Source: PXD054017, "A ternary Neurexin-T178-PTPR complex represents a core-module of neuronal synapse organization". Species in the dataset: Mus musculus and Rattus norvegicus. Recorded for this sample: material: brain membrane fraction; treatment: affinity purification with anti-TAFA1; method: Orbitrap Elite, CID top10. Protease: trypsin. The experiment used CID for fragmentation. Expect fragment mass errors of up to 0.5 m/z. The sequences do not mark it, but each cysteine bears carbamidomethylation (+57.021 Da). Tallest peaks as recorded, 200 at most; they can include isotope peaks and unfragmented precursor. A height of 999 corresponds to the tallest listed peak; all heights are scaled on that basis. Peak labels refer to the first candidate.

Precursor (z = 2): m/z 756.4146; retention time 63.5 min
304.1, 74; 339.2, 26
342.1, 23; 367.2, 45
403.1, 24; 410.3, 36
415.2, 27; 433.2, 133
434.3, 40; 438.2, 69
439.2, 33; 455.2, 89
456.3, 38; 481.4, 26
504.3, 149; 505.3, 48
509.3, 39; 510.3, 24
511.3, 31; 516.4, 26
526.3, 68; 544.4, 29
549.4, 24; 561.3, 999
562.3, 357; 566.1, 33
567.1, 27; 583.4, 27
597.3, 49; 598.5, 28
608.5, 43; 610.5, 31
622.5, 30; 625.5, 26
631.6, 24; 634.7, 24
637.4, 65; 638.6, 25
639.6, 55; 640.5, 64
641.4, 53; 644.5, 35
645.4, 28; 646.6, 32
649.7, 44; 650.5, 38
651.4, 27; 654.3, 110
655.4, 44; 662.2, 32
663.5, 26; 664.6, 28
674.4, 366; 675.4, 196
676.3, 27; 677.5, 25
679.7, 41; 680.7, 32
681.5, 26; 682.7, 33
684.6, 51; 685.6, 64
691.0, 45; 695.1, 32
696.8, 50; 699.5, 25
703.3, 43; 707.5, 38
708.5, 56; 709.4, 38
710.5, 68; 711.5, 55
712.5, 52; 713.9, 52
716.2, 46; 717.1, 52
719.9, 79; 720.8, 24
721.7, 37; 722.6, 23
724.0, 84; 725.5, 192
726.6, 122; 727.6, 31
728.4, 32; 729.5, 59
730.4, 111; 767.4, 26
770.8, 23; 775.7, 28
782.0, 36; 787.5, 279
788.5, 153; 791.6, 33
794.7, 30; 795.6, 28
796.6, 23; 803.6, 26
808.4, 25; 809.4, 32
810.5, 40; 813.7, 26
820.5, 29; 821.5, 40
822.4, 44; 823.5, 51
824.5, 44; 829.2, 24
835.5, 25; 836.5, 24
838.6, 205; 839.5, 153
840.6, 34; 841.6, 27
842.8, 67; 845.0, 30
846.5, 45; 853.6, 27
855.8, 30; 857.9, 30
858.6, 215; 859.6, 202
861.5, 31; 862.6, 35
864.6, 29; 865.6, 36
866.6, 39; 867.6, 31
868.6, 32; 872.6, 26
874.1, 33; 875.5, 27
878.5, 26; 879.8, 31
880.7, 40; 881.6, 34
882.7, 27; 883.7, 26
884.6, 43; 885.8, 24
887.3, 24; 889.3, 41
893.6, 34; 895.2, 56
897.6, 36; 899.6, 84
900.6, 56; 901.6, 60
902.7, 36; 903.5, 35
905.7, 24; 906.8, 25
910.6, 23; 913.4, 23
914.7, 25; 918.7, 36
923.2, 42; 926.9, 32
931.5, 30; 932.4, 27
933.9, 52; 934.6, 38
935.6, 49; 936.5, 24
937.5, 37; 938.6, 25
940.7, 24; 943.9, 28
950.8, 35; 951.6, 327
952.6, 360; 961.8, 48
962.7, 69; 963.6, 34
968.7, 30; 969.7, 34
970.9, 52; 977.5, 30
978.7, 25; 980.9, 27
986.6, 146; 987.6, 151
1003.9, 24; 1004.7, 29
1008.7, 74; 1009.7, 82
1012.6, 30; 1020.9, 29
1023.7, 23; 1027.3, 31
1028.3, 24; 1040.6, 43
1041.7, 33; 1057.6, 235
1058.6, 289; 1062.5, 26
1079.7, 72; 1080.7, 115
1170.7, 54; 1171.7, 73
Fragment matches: y3 +EER = 433.2, y4 +A = 504.3, y5 +G = 561.3, y6 +L = 674.4, y7 +L = 787.5, y8 +A = 858.6, y9 +Q = 986.6, y10 +A = 1057.6, y11 +I = 1170.7, b5 = 455.2, b6 +A = 526.3, b7 +Q = 654.3, b8 +A = 725.5, b9 +L = 838.6, b10 +L = 951.6, b11 +G = 1008.7, b12 +A = 1079.7, b6-NH3 = 509.3, b8-H2O = 707.5, b9-H2O = 820.5, y3 isotope = 434.3, b5 isotope = 456.3, y4 isotope = 505.3, y5 isotope = 562.3, b7 isotope = 655.4, y6 isotope = 675.4, y7 isotope = 788.5
Ranking:
1. AAAQIAQALLGAEER [confident, 99%]
PTMs: none
Chemical formula: C64H110N20O22
Theoretical neutral mass: 1510.8104 Da
Precursor error: +2.8 ppm
Matched intensity: 38%
Cleavages seen: 9 of 14
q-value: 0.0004